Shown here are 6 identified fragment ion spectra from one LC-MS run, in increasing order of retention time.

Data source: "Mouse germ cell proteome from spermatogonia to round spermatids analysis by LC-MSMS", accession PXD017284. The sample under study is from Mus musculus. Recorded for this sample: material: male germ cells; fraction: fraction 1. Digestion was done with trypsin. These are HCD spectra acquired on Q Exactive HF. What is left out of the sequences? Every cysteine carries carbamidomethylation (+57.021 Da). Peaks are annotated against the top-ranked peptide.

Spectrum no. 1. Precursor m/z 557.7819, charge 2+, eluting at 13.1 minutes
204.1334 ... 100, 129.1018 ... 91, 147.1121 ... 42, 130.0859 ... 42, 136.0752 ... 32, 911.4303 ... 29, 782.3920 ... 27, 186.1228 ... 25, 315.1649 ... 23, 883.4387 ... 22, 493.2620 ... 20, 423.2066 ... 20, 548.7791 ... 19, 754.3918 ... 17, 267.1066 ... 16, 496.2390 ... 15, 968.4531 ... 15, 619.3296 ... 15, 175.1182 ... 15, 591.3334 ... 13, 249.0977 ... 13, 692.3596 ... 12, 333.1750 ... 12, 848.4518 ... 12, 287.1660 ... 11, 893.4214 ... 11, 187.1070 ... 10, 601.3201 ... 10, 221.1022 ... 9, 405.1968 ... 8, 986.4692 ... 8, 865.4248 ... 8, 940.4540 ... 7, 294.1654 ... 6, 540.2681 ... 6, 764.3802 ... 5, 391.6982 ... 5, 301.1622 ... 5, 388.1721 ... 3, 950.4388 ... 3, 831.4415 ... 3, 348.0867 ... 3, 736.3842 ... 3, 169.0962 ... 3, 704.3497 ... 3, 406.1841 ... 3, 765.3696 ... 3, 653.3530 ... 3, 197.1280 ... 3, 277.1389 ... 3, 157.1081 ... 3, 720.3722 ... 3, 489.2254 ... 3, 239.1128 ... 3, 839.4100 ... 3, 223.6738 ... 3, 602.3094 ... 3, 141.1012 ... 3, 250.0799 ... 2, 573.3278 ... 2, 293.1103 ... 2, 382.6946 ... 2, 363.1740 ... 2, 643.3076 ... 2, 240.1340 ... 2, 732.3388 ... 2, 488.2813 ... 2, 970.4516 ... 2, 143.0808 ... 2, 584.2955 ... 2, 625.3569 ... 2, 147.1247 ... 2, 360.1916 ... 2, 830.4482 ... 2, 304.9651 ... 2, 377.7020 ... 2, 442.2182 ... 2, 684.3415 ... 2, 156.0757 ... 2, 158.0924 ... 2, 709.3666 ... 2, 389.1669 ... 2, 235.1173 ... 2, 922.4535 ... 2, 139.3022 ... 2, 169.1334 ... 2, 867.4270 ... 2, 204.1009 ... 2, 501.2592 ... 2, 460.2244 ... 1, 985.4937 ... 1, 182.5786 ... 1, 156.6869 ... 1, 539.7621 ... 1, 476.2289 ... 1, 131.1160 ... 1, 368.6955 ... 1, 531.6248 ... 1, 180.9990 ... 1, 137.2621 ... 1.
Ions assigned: 147.1121 y_1+ +K, 204.1334 y_2+ +G, 333.1750 y_3+ +E, 496.2390 y_4+ +Y, 692.3596 y_6+ +PV, 848.4518 y_7+ +R, 493.2620 y_8++ +H, 267.1066 b_2+ +EH, 423.2066 b_3+ +R, 619.3296 b_5+ +PV, 782.3920 b_6+ +Y, 391.6982 b_6++, 911.4303 b_7+ +E, 968.4531 b_8+ +G, 129.1018 y_1-H2O+, 130.0859 y_1-NH3+, 186.1228 y_2-H2O+, 187.1070 y_2-NH3+, 315.1649 y_3-H2O+, 830.4482 y_7-H2O+, 831.4415 y_7-NH3+, 249.0977 b_2-H2O+, 405.1968 b_3-H2O+, 406.1841 b_3-NH3+, 601.3201 b_5-H2O+, 602.3094 b_5-NH3+, 301.1622 b_5-H2O++, 764.3802 b_6-H2O+, 765.3696 b_6-NH3+, 382.6946 b_6-H2O++, 893.4214 b_7-H2O+, 950.4388 b_8-H2O+, 239.1128 a_2+, 591.3334 a_5+, 754.3918 a_6+, 883.4387 a_7+, 940.4540 a_8+, 548.7791 prec-H2O++, 169.1334 int. PV-CO, 197.1280 int. PV, 293.1103 int. YE, 294.1654 int. HR, 360.1916 int. PVY, 136.0752 immonium Y
Hits:
  EHRPVYEGK 0.99
Error: -6.7 ppm | Share of listed intensity explained: 82% | Bonds covered: 7 of 8 | Organism: Mus musculus

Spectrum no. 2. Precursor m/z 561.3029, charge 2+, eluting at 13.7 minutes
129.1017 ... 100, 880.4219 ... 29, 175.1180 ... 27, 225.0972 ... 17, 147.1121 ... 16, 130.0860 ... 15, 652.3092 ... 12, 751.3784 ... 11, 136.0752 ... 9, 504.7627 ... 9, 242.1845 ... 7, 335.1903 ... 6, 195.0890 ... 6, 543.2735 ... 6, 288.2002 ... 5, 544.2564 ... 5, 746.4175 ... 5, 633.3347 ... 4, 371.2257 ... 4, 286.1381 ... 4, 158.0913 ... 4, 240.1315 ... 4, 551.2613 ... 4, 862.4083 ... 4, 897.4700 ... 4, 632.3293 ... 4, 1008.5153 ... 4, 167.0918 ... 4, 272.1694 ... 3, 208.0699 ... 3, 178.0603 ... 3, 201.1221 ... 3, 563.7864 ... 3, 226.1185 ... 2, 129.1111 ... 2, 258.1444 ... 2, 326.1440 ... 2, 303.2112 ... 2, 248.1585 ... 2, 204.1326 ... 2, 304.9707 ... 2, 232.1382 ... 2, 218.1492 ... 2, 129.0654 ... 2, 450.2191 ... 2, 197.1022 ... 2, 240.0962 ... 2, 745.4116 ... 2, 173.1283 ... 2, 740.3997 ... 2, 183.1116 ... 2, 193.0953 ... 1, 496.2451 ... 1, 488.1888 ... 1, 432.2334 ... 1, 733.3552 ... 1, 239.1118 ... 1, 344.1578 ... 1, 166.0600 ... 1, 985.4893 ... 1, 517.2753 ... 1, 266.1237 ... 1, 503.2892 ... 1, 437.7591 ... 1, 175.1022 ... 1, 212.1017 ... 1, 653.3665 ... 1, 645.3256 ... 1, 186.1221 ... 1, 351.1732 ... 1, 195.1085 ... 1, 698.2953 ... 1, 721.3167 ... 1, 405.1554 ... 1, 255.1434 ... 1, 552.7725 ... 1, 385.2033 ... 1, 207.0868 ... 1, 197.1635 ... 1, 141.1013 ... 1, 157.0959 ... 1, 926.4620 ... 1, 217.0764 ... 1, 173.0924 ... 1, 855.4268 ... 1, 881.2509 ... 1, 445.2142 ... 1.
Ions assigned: 147.1121 y_1+ +K, 248.1585 y_2+ +T, 335.1903 y_3+ +S, 450.2191 y_4+ +D, 551.2613 y_5+ +T, 652.3092 y_6+ +T, 751.3784 y_7+ +V, 880.4219 y_8+ +E, 1008.5153 y_9+ +K, 504.7627 y_9++, 242.1845 b_2+ +IK, 371.2257 b_3+ +E, 129.1017 y_1-H2O+, 130.0860 y_1-NH3+, 862.4083 y_8-H2O+, 496.2451 y_9-NH3++, 385.2033 b_7-H2O++
Hits:
  IKEVTTDSTK 0.99
Error: -5.6 ppm | Share of listed intensity explained: 54% | Bonds covered: 9 of 9 | Organism: Mus musculus

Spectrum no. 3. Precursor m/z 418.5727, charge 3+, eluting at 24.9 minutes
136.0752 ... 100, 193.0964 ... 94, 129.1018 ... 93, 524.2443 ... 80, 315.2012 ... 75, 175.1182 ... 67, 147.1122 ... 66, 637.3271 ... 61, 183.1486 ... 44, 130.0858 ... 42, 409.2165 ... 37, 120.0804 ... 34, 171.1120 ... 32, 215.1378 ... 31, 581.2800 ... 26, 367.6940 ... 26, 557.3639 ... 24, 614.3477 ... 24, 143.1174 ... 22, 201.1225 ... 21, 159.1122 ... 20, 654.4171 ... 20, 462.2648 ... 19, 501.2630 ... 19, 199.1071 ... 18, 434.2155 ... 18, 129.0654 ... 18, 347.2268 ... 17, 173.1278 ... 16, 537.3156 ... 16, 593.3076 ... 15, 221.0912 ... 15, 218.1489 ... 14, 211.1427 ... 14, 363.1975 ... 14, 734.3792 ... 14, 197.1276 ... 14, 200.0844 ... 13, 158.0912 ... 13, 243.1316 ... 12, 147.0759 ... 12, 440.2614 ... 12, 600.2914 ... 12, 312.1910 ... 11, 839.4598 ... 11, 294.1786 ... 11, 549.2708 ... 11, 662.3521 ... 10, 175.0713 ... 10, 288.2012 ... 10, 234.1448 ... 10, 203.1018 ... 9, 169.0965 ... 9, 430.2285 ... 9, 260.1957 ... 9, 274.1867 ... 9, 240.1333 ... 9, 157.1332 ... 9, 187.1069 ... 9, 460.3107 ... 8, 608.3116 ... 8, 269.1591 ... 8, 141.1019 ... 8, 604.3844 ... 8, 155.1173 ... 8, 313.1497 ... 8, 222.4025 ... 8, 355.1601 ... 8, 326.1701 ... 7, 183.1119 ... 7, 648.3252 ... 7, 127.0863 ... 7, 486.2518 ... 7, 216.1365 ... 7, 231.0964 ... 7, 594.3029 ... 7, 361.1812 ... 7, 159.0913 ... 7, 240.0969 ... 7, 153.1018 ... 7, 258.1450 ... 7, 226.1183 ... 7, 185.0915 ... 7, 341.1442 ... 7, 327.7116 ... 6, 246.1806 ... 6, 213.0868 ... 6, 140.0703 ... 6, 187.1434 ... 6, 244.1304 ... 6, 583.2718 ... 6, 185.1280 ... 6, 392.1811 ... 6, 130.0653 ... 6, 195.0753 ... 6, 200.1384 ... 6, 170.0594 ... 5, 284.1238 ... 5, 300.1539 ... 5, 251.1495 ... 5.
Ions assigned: 147.1122 y_1+ +K, 246.1806 y_2+ +V, 347.2268 y_3+ +T, 460.3107 y_4+ +I, 557.3639 y_5+ +P, 654.4171 y_6+ +P, 327.7116 y_6++, 243.1316 b_2+ +LE, 486.2518 b_4+ +KD, 600.2914 b_5+ +N, 129.1018 y_1-H2O+, 130.0858 y_1-NH3+, 583.2718 b_5-NH3+, 215.1378 a_2+
Hits:
  LEKDNPPITVK 0.90
Error: -5.1 ppm | Share of listed intensity explained: 20% | Bonds covered: 8 of 10 | Organism: Mus musculus

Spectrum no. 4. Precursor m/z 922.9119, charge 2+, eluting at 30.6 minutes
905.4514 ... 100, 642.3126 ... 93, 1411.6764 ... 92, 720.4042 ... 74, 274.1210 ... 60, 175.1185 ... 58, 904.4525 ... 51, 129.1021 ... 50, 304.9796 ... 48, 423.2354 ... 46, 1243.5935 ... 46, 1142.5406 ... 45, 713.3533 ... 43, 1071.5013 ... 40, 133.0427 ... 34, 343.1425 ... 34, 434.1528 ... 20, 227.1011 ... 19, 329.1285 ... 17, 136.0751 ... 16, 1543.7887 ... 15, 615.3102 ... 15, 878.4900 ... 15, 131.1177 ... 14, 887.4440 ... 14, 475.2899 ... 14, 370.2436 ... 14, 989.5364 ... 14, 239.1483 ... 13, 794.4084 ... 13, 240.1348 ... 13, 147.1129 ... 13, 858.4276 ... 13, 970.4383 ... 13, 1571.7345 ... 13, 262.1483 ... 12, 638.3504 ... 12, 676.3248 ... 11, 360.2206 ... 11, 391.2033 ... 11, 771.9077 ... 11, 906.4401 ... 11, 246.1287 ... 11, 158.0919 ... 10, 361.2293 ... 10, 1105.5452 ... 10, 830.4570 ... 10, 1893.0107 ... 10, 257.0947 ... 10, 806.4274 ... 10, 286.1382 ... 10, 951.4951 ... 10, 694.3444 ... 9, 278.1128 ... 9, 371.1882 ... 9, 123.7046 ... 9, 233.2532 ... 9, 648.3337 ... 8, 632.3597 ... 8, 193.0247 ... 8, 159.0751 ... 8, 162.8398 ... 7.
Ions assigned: 175.1185 y_1+ +R, 262.1483 y_2+ +S, 642.3126 y_6+, 713.3533 y_7+ +A, 1071.5013 y_10+ +TQE, 1142.5406 y_11+ +A, 1243.5935 y_12+ +T, 1411.6764 y_14+ +PA, 274.1210 b_2+ +LC, 434.1528 b_3+ +C, 158.0919 y_1-NH3+, 246.1287 a_2+, 329.1285 int. CPA, 133.0427 immonium C(cam)
Hits:
  LCCPATATQEAPGPESR 0.99
Error: -5.4 ppm | Share of listed intensity explained: 40% | Bonds covered: 9 of 16

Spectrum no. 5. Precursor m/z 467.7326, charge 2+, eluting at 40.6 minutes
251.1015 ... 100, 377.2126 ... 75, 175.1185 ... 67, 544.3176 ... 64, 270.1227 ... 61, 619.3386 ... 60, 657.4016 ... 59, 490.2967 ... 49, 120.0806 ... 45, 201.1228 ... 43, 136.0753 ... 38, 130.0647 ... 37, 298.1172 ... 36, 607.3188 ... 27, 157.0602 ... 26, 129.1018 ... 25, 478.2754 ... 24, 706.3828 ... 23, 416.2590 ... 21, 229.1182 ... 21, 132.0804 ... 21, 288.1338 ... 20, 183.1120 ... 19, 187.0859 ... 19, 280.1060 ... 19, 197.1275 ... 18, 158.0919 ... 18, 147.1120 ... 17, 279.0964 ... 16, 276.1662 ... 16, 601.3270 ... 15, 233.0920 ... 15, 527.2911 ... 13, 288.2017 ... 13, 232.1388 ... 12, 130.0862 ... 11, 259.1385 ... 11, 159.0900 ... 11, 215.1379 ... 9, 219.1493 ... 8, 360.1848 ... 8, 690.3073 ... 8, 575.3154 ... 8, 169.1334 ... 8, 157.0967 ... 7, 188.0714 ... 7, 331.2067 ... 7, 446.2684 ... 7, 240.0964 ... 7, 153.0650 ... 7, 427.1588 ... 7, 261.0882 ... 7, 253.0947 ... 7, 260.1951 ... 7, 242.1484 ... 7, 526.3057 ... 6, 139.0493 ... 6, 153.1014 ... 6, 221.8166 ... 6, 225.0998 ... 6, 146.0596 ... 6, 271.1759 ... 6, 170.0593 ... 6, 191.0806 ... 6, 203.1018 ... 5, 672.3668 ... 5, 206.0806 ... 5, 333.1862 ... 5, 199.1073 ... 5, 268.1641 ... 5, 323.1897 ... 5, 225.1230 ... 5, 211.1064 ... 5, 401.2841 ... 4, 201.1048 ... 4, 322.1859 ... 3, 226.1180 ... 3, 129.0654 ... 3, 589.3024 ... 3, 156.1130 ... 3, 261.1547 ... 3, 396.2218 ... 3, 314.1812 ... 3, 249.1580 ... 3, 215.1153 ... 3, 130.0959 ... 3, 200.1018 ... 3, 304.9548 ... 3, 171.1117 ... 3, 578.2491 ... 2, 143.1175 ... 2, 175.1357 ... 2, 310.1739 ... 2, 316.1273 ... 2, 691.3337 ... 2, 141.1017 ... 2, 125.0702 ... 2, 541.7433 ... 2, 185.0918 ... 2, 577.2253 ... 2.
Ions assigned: 175.1185 y_1+ +R, 276.1662 y_2+ +T, 377.2126 y_3+ +T, 490.2967 y_4+ +I, 619.3386 y_5+ +E, 310.1739 y_5++, 316.1273 b_2+ +EW, 158.0919 y_1-NH3+, 259.1385 y_2-NH3+, 360.1848 y_3-NH3+, 601.3270 y_5-H2O+, 298.1172 b_2-H2O+, 427.1588 b_3-H2O+, 288.1338 a_2+, 159.0900 immonium W
Hits:
  EWEITTR 0.99
Error: -5.3 ppm | Share of listed intensity explained: 27% | Bonds covered: 5 of 6

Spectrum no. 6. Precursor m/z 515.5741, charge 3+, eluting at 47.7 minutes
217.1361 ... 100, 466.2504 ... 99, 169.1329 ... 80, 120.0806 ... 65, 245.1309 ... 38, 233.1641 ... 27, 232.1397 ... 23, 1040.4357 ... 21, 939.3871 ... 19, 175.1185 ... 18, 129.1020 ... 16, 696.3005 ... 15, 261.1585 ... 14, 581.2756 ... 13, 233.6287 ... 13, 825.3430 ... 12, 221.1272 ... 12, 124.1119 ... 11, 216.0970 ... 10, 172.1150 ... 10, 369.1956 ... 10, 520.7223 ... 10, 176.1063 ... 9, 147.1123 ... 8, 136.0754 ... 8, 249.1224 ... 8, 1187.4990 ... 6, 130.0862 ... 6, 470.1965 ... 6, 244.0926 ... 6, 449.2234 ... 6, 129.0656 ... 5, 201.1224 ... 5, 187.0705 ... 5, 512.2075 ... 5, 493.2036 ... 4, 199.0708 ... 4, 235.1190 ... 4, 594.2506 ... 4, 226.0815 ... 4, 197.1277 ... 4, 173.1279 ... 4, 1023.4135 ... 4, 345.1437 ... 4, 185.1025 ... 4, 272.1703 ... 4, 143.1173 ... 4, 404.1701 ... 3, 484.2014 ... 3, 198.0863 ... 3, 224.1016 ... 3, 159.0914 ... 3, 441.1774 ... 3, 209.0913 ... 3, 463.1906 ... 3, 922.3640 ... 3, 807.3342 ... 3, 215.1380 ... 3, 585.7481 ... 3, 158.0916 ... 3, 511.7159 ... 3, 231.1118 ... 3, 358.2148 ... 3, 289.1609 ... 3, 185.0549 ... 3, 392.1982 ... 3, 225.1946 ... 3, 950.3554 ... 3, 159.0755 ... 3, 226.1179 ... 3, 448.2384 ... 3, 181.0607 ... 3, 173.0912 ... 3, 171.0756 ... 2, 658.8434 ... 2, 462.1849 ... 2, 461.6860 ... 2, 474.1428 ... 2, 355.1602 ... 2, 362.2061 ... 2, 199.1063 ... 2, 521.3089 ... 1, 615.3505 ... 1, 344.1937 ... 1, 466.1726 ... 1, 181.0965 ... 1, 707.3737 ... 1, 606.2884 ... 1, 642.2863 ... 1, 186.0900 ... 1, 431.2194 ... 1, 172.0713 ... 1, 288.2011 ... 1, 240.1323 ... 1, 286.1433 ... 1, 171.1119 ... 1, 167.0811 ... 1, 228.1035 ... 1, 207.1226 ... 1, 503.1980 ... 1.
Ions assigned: 175.1185 y_1+ +R, 232.1397 y_2+ +G, 369.1956 y_3+ +H, 185.1025 y_3++, 466.2504 y_4+ +P, 233.6287 y_4++, 581.2756 y_5+ +D, 696.3005 y_6+ +D, 825.3430 y_7+ +E, 939.3871 y_8+ +N, 470.1965 y_8++, 1040.4357 y_9+ +T, 520.7223 y_9++, 1187.4990 y_10+ +F, 594.2506 y_10++, 245.1309 b_2+ +IM, 358.2148 b_3+ +L, 158.0916 y_1-NH3+, 448.2384 y_4-H2O+, 449.2234 y_4-NH3+, 807.3342 y_7-H2O+, 404.1701 y_7-H2O++, 922.3640 y_8-NH3+, 461.6860 y_8-NH3++, 1023.4135 y_9-NH3+, 511.7159 y_9-H2O++, 512.2075 y_9-NH3++, 585.7481 y_10-NH3++, 642.2863 y_11-NH3++, 217.1361 a_2+, 198.0863 int. TN-H2O, 207.1226 int. PH-CO, 216.0970 int. TN, 221.1272 int. FT-CO, 226.0815 int. NE-H2O, 231.1118 int. FT-H2O, 233.1641 int. LF-CO, 235.1190 int. PH, 244.0926 int. NE, 249.1224 int. FT, 261.1585 int. LF, 344.1937 int. LFT-H2O, 362.2061 int. LFT, 392.1982 int. MLF, 474.1428 int. NEDD, 120.0806 immonium F, 462.1849 y_8-NH3++ 13C
Hits:
  IMLFTNEDDPHGR 0.99
Error: -5.5 ppm | Share of listed intensity explained: 70% | Bonds covered: 11 of 12 | Organism: Mus musculus